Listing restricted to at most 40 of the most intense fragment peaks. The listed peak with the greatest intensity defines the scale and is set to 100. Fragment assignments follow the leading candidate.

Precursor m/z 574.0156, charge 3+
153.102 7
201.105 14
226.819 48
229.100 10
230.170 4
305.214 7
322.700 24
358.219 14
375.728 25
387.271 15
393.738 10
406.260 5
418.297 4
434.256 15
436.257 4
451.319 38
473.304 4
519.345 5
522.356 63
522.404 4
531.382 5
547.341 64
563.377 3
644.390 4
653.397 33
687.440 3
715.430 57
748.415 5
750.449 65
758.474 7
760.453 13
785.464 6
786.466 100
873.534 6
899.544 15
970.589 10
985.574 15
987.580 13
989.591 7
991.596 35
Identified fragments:
451.319,y1+ +K[TMTpro]
522.356,y2+ +A
653.397,y3+ +M
750.449,y4+ +P
375.728,y4++
434.256,b1+ +[TMTpro]-E
547.341,b2+ +L
644.390,b3+ +P
715.430,b4+ +A
786.466,b5+ +A
899.544,b6+ +L
970.589,b7+ +A
406.260,a1+
519.345,a2+
758.474,a5+
201.105,internal-PM-CO
229.100,internal-PM
305.214,tag ion
Proposed peptide: [TMTpro]-ELPAALAPMAK[TMTpro]
Chance of being right: 99%
Lower-ranked matches: n/a
Modifications: a TMTpro tag on the N-terminus and a TMTpro tag on K11; Monoisotopic mass: 1719.0250 Da; Precursor error: -0.0 ppm; Bonds covered: 10 of 10; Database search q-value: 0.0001; Order not shown by the fragments: none

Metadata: The digesting enzyme was trypsin. Spectrometer: Orbitrap Fusion Lumos.